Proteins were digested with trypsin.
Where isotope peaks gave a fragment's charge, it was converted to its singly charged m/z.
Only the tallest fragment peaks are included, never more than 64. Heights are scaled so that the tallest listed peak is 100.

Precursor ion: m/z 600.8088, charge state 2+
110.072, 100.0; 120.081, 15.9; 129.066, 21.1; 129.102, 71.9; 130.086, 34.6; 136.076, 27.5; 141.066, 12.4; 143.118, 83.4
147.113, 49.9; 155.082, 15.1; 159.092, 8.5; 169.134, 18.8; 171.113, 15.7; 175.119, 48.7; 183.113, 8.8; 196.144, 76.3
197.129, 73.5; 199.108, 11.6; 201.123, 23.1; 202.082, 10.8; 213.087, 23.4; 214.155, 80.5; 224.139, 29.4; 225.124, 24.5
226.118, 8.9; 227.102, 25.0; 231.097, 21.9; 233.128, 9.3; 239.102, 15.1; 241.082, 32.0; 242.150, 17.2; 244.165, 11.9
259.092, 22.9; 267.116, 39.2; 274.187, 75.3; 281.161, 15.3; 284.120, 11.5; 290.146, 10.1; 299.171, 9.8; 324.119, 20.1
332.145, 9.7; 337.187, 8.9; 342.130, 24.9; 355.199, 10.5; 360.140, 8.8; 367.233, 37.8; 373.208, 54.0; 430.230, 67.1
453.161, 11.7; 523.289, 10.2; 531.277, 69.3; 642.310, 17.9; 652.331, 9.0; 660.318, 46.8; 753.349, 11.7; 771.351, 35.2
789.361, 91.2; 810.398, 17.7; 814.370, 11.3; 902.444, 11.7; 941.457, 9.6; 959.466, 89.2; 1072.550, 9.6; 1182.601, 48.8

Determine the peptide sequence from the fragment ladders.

Precursor m/z = 600.8088, charge = 2+, neutral mass = 1199.603 Da.

y ladder as read from the C-terminus, with water plus a proton (19.018) as the base:
y1 147.113: +128.095 = K
y3 373.208: +226.095 = a gap that fits E + P (order open)
y4 430.230: +57.022 = G
y5 531.277: +101.047 = T
y6 660.318: +129.041 = E
y7 789.361: +129.043 = E
y8 902.444: +113.083 = L/I
y9 959.466: +57.022 = G
y10 1072.550: +113.084 = L/I
The last y ion falls 128.06 short of MH+, which corresponds to Q

Stepping through the b ions from the N-terminus, beginning from a proton (1.007):
b2 242.150: +241.143 = a gap that fits L/I + Q (order open)
b3 299.171: +57.021 = G

Partial sequence: QLGLEETG<226.095>K. Leu and Ile weigh the same, so both are written L.

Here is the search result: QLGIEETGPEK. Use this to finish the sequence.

226.095: PE, 226.095 by calculation
The whole peptide comes to 1199.603 Da, against 1199.603 measured.

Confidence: almost certain
Identified fragments: 789.361 y7 | 959.466 y9 | 143.118 LG-CO internal | 214.155 a2 | 129.102 y1-H2O | 531.277 y5 | 430.230 y4 | 373.208 y3 | 147.113 y1 | 660.318 y6 | 771.351 y7-H2O | 130.086 y1-NH3 | 241.082 EE-H2O internal | 224.139 b2-H2O | 227.102 PE internal | 342.130 EET-H2O internal | 225.124 b2-NH3 | 213.087 ET-H2O internal | 259.092 EE internal | 231.097 ET internal | 642.310 y6-H2O | 810.398 b8-H2O | 242.150 b2 | 171.113 LG internal | 281.161 b3-H2O | 155.082 GP internal | 902.444 y8 | 199.108 PE-CO internal | 355.199 y3-H2O | 523.289 b5-H2O | 299.171 b3 | 941.457 y9-H2O | 1072.550 y10 | 652.331 b6-H2O | 360.140 EET internal